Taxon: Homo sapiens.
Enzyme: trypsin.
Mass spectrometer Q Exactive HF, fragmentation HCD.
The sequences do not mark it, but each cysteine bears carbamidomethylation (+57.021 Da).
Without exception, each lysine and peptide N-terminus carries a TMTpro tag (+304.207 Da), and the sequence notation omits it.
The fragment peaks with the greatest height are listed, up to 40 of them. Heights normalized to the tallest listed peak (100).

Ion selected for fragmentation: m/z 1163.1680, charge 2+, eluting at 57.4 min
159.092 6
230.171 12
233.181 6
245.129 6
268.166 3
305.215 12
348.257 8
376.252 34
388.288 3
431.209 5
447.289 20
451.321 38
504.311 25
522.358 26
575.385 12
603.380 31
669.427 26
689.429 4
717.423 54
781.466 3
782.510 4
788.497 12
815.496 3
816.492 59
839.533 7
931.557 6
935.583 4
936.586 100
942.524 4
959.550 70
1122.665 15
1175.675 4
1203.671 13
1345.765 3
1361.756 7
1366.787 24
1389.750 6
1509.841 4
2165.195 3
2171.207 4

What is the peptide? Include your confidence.
- AAGVNVE[Methyl]PFWPGLFAK - 90%

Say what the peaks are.
Imm-W 159.092
int. PF 245.129
int. PGL 268.166
whole tag 305.215
a(1) 348.257
b(1) 376.252
int. PFW 431.209
b(2) 447.289
y(1) 451.321
b(3) 504.311
y(2) 522.358
a(4) 575.385
b(4) 603.380
y(3) 669.427
a(5) 689.429
b(5) 717.423
y(4) 782.510
a(6) 788.497
b(6) 816.492
y(5) 839.533
a(7) 931.557
y(6) 936.586
b(7)-NH3 942.524
b(7) 959.550
y(7) 1122.665
a(9) 1175.675
b(9) 1203.671
a(10) 1361.756
y(9) 1366.787
b(10) 1389.750
y(10) 1509.841

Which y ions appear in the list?
y1, y2, y3, y4, y5, y6, y7, y9 and y10.

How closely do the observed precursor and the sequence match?
Computed m/z 1163.1662, giving +1.6 ppm error.

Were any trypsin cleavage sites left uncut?
No, none.

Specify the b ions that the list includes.
b1, b2, b3, b4, b5, b6, b7, b9 and b10.